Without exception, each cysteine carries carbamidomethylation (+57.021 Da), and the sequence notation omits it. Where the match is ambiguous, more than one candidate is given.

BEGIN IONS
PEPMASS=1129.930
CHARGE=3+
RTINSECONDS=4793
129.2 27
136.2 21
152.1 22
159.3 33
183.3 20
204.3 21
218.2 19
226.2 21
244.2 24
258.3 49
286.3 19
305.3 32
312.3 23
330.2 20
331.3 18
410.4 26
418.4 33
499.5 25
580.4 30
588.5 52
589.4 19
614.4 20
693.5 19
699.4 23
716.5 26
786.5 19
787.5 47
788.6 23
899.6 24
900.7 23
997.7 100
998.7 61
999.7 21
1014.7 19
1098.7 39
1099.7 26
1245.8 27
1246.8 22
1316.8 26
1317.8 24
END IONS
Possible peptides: {"WVDKSGLLDTLQNN[Deamidated]GVGCIAFTPLAQGLLTGK": "tentative, 45%", "WVDKSGLLDTLQNNGVGCIAFTPLAQGLLTGK with an M+1 precursor": "tentative, 40%", "WVDKSGLLDTLQN[Deamidated]NGVGCIAFTPLAQGLLTGK": "doubtful, 10%"}
Taxon: Escherichia coli
Measured neutral mass: 3386.768 Da
Peak assignments under the best match: 129.2 = y1-H2O, 159.3 = Imm-W, 204.3 = y2, 258.3 = a2, 286.3 = b2, 305.3 = y3, 418.4 = y4, 499.5 = y10²⁺, 588.5 = y6, 589.4 = y6 13C, 699.4 = y7-NH3, 716.5 = y7, 786.5 = b7, 787.5 = y8, 788.6 = y8 13C, 899.6 = b8, 900.7 = y9, 997.7 = y10, 998.7 = y10 13C, 1014.7 = b9, 1098.7 = y11, 1099.7 = y11 13C, 1245.8 = y12, 1246.8 = y12 13C, 1316.8 = y13, 1317.8 = y13 13C

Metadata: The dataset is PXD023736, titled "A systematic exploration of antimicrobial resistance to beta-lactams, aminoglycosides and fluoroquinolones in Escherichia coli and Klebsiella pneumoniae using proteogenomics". The origin of the sample is Escherichia coli. Recorded for this sample: material: cell pellet; medium: Mueller-Hinton II broth; time: overnight culture. Proteolytic enzyme: trypsin. Instrument: Orbitrap Fusion Lumos (fragmentation by HCD). Fragment tolerance: 0.5 m/z.